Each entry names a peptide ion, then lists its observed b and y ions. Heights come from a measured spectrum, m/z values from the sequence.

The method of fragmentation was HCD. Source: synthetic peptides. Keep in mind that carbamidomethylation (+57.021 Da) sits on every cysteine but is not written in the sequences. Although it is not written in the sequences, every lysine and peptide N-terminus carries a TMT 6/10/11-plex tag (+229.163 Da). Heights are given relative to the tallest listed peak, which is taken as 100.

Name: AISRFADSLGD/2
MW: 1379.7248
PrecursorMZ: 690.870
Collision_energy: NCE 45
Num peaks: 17
134.04 22 y1
191.07 18 y2
301.21 68 b1
304.15 4 y3
402.75 6 b5 2+
414.29 62 b2
438.27 9 b6 2+
495.78 100 b7 2+
501.32 27 b3
539.30 9 b8 2+
595.84 2 b9 2+
657.42 2 b4
880.42 2 y8
967.45 3 y9
990.56 11 b7
1077.59 2 b8
1080.53 3 y10

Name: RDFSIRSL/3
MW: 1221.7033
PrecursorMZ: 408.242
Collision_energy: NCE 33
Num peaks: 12
132.10 44 y1
193.64 14 b1 2+
219.13 19 y2
251.15 100 b2 2+
324.69 6 b3 2+
368.20 22 b4 2+
375.24 46 y3
424.75 24 b5 2+
488.32 45 y4
575.35 63 y5
722.42 38 y6
837.45 9 y7

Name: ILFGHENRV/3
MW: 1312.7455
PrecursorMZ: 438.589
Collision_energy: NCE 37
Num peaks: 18
274.19 2 y2
327.67 28 y5 2+
343.25 87 b1
356.18 7 y6 2+
388.23 32 y3
399.25 4 b5 2+
429.71 3 y7 2+
456.34 100 b2
463.77 4 b6 2+
486.26 2 y8 2+
517.27 57 y4
520.79 2 b7 2+
603.41 30 b3
654.33 13 y5
660.43 50 b4
711.35 20 y6
858.42 6 y7
971.51 3 y8

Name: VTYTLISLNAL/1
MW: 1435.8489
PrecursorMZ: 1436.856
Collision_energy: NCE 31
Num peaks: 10
329.24 22 b1
430.29 20 b2
593.35 24 b3
694.40 64 b4
807.48 100 b5
920.57 80 b6
1007.60 46 b7
1120.68 6 b8
1234.72 18 b9
1305.76 10 b10

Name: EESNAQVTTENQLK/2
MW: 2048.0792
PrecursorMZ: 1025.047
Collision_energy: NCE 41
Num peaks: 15
359.21 64 b1
376.28 97 y1
488.26 50 b2
489.36 51 y2
575.29 35 b3
617.42 23 y3
689.33 77 b4
731.46 31 y4
760.37 70 b5
888.43 100 b6
961.55 23 y6
987.49 37 b7
1062.60 26 y7
1088.54 8 b8
1161.67 10 y8

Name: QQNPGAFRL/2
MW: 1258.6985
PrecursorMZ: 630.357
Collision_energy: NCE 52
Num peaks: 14
132.10 2 y1
288.20 9 y2
358.23 100 b1
435.27 3 y3
486.29 57 b2
506.31 2 y4
563.33 2 y5
600.33 64 b3
660.38 9 y6
697.38 3 b4
754.40 14 b5
774.43 1 y7
825.44 3 b6
902.48 1 y8

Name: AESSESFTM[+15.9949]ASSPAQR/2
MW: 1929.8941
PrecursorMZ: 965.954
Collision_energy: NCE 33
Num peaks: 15
175.12 76 y1
301.21 83 b1
303.18 8 y2
430.25 100 b2
471.27 77 y4
517.28 39 b3
558.30 44 y5
604.31 32 b4
645.33 15 y6
716.37 38 y7
733.36 88 b5
820.39 52 b6
964.45 11 y9
967.46 56 b7
1068.50 38 b8